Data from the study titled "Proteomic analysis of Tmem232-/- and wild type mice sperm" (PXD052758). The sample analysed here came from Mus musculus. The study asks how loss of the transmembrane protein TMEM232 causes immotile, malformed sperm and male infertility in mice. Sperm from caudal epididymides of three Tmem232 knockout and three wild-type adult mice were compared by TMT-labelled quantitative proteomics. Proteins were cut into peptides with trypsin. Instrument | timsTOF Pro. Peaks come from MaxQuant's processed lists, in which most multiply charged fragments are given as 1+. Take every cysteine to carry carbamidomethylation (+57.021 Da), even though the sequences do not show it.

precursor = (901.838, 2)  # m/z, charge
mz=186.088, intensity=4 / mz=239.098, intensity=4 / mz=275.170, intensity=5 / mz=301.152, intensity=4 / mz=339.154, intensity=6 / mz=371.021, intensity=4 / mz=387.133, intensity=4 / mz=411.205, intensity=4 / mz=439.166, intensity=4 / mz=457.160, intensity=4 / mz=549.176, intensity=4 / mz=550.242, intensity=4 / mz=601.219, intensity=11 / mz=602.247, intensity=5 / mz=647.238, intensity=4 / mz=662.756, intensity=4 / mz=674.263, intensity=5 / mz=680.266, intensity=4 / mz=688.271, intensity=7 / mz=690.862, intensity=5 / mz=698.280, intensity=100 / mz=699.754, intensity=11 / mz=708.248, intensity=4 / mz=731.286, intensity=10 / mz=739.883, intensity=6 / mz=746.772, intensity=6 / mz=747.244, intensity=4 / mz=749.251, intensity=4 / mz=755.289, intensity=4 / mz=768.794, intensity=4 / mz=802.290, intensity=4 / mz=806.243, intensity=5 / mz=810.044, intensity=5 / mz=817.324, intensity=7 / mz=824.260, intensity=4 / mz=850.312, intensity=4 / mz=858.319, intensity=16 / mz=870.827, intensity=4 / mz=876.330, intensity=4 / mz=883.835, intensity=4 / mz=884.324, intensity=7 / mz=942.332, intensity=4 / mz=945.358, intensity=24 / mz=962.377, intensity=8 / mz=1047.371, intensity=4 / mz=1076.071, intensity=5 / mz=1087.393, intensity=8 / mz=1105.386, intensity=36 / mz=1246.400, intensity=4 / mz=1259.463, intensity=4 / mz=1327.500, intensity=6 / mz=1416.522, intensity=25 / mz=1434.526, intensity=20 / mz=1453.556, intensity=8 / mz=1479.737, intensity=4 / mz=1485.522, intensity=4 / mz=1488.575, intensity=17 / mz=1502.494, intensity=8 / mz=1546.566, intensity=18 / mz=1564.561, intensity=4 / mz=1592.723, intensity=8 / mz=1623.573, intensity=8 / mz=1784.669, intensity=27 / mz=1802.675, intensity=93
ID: GKDPCEEECPGSSMGY (strong, 90%)
Monoisotopic mass: 1801.6593 Da; Matched intensity: 42%; Cleavages seen: 6 of 15; Neutral mass: 1801.661 Da; Cleavage: one end was not made by the enzyme; Order not shown by the fragments: G1-D3, P4-E8, S12-M14, G15-Y16
Explained peaks: 239.098 y2; 601.219 y6; 698.280 y7; 858.319 y8; 1502.494 y13; 301.152 b3; 945.358 b8; 1105.386 b9; 1259.463 b11; 1564.561 b14; 439.166 y4-18; 680.266 y7-18; 1087.393 b9-18; 1416.522 b13-17; 1546.566 b14-18; 802.290 b15-18^2; 387.133 PCE internal